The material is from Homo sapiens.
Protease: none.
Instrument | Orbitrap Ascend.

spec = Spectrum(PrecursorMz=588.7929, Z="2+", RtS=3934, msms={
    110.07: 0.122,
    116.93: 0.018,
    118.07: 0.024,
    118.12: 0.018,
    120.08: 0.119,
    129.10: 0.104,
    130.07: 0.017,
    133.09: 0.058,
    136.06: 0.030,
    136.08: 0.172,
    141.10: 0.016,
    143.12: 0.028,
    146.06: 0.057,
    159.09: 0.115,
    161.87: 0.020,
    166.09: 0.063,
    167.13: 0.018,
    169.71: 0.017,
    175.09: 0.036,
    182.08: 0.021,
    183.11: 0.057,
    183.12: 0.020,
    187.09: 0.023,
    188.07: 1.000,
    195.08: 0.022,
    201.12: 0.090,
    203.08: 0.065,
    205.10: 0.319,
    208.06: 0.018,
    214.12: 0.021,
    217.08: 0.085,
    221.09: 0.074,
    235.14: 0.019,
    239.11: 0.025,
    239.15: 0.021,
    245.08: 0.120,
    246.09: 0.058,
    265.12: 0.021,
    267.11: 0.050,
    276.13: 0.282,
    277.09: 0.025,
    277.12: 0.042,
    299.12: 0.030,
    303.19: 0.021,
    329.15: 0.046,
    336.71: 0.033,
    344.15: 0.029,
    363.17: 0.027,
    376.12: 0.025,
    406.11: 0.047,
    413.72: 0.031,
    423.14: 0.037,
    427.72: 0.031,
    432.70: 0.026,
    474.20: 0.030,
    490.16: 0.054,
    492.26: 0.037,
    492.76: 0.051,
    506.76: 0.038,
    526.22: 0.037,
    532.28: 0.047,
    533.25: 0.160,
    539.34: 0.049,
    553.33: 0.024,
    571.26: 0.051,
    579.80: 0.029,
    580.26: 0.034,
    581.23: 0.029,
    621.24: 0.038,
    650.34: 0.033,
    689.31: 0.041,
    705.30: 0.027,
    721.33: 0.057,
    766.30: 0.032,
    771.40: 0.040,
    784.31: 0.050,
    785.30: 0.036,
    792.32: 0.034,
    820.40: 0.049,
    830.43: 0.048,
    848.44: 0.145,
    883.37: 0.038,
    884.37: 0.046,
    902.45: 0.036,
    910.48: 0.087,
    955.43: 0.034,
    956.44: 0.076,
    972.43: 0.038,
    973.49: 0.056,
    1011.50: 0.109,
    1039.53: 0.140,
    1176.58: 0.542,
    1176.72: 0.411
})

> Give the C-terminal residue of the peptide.
The residue is phenylalanine (F).

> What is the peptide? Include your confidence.
#1 HENRLPTYF: 98%

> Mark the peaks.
{"Imm-H": 110.07, "Imm-F": 120.08, "Imm-Y": 136.08, "y1": 166.09, "a2": 239.11, "b2": 267.11, "y2": 329.15, "b5": 650.34, "b7-H2O": 830.43, "b7": 848.44, "y7": 910.48, "b8": 1011.50, "y8": 1039.53, "parent": 1176.58}